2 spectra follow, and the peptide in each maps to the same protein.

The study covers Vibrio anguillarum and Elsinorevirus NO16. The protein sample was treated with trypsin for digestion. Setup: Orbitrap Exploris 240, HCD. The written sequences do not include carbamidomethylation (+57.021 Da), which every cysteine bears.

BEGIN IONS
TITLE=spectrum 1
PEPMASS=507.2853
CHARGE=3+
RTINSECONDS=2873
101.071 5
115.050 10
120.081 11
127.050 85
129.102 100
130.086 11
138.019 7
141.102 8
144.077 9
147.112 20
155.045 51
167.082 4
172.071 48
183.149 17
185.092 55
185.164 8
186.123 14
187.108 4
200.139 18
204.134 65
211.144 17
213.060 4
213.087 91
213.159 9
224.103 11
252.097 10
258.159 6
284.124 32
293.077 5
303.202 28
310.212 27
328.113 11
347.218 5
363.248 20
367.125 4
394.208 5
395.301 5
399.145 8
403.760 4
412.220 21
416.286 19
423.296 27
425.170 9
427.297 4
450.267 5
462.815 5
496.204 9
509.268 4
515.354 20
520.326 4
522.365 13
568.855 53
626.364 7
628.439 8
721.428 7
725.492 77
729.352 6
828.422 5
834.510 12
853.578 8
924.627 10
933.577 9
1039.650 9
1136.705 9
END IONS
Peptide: GNPDPDAKPIVLVGK (99%)
Fragment assignments: 129.102 y1-18, 130.086 y1-17, 144.077 a2, 147.112 y1, 155.045 b2-17, 172.071 b2, 183.149 internal PI-28, 185.092 internal PD-28, 185.164 internal IV-28, 186.123 y2-18, 187.108 y2-17, 200.139 internal AK, 204.134 y2, 211.144 internal PI, 213.087 internal PD, 213.159 internal IV, 252.097 b3-17, 284.124 internal PDA, 303.202 y3, 310.212 internal PIV, 328.113 internal DPD, 363.248 y7^2, 367.125 b4-17, 412.220 internal PDAK, 416.286 y4, 423.296 internal PIVL, 427.297 y8^2, 450.267 y13^3, 462.815 y9^2, 496.204 internal PDPDA, 509.268 internal PDAKP, 515.354 y5, 520.326 y10^2, 522.365 internal PIVLV, 568.855 y11^2, 626.364 y12^2, 628.439 y6, 725.492 y7, 853.578 y8, 924.627 y9, 1039.650 y10, 1136.705 y11

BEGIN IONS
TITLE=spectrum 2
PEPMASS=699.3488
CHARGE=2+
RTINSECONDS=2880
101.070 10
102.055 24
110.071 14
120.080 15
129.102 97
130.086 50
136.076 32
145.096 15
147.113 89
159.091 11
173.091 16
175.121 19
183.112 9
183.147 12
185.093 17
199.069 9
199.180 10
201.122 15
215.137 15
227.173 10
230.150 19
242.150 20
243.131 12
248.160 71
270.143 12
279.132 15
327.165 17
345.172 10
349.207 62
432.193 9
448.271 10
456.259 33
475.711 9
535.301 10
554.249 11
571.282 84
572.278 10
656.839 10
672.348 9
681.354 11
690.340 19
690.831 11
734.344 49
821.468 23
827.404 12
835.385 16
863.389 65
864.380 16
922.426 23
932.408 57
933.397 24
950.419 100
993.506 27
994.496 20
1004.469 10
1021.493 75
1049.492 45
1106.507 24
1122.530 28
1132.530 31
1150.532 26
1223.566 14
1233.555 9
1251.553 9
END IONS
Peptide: RLADDYESVTTK (99%)
Fragment assignments: 102.055 Imm-E, 129.102 y1-18, 130.086 y1-17, 136.076 Imm-Y, 147.113 y1, 183.112 internal VT-18, 201.122 internal VT, 230.150 y2-18, 248.160 y2, 349.207 y3, 432.193 b7^2, 448.271 y4, 456.259 b4, 475.711 b8^2, 535.301 y5, 554.249 b5-17, 571.282 b5, 690.340 precursor-18^2, 690.831 precursor-17^2, 734.344 b6, 827.404 y7, 863.389 b7, 922.426 a8, 932.408 b8-18, 933.397 b8-17, 950.419 b8, 1021.493 a9, 1049.492 b9, 1132.530 b10-18, 1150.532 b10, 1223.566 y11-18, 1233.555 b11-18

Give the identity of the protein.
Probable cytosol aminopeptidase (pepA, A0A191W6A9, Vibrio anguillarum).

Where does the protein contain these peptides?
RLADDYESVTTK (209-220), GNPDPDAKPIVLVGK (255-269).

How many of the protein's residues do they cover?
Coverage: 27 of 502 residues, 5%.